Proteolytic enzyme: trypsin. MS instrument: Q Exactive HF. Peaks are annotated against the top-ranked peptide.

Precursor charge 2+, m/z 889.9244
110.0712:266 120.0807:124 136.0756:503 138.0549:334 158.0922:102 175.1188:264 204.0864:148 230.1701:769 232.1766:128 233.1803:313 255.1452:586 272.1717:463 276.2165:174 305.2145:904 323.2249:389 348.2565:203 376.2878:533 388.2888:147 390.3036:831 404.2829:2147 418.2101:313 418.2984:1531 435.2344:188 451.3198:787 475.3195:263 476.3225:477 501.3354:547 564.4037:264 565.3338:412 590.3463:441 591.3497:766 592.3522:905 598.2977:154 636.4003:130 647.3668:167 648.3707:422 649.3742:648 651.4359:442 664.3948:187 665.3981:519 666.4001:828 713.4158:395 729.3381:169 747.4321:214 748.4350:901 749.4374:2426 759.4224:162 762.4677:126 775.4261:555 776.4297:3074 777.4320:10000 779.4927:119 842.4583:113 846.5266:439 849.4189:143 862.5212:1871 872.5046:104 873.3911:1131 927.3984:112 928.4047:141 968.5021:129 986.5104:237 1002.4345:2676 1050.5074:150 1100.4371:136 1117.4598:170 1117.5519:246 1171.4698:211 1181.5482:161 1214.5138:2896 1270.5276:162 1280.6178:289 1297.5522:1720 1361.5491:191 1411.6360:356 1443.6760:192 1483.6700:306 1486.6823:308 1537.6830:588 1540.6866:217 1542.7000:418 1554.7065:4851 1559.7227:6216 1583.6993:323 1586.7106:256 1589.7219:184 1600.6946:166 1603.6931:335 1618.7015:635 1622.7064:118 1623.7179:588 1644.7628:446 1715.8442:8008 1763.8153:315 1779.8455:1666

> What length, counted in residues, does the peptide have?
The peptide has 12 residues.

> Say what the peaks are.
y1 +R 175.1188, y2 +P 272.1717, y3 +Y 435.2344, y4 +Y 598.2977, y5 +M 729.3381, y7 +GS 873.3911, y8 +E 1002.4345, y9 +D 1117.4598, y10 +P 1214.5138, y11 +M[Oxidation] 1361.5491, b1 +[TMTpro]-L 418.2984, b2 +M[Oxidation] 565.3338, b7 1050.5074, b8 +M 1181.5482, y1-NH3 158.0922, y2-NH3 255.1452, y3-NH3 418.2101, y9-NH3 1100.4371, y11-CH4SO 1297.5522, b2-CH4SO 501.3354, b4-CH4SO 713.4158, b5-CH4SO 842.4583, b7-CH4SO 986.5104, b8-CH4SO 1117.5519, b9-CH4SO 1280.6178, b10-CH4SO 1443.6760, b11-H2O 1586.7106, a1 390.3036, immonium Y 136.0756, intact tag 305.2145

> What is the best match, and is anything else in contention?
[TMTpro]-LM[Oxidation]PDEGSMYYPR
Certainty: almost certain